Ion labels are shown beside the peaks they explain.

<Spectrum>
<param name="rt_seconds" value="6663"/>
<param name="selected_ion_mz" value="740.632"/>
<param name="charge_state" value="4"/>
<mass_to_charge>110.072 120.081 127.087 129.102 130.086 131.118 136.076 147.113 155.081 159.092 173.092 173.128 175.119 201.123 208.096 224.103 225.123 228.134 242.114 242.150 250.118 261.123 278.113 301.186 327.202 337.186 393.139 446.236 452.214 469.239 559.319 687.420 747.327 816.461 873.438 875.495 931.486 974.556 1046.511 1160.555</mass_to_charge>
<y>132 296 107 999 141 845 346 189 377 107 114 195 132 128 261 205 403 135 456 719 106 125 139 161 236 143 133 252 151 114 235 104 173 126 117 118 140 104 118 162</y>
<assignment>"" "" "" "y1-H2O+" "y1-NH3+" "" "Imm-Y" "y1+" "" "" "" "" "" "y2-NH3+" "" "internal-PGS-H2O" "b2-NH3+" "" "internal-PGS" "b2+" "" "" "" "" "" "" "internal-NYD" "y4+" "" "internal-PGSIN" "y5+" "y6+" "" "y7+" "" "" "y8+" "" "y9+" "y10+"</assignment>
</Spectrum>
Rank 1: IQPGSINYDLLKTENLNDDEKLNNAK
Confidence: 0.90
Next best: none close
PTMs: none | Elemental formula: C127H207N35O46 | Bond coverage: 9 of 25 | Protein: Plastin-2 (LCP1, P13796) | Position in protein: 559-584 | Species: Homo sapiens | Measured neutral mass: 2958.499 Da | Order taken from the database: I1-Q2, P3-L16, N23-A25

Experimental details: The sample analysed here came from Homo sapiens. Sample details: material: peripheral blood mononuclear cells; treatment: inflammatory stimulation plus dexamethasone; extract: cytoplasmic proteins. Precursors were fragmented using HCD.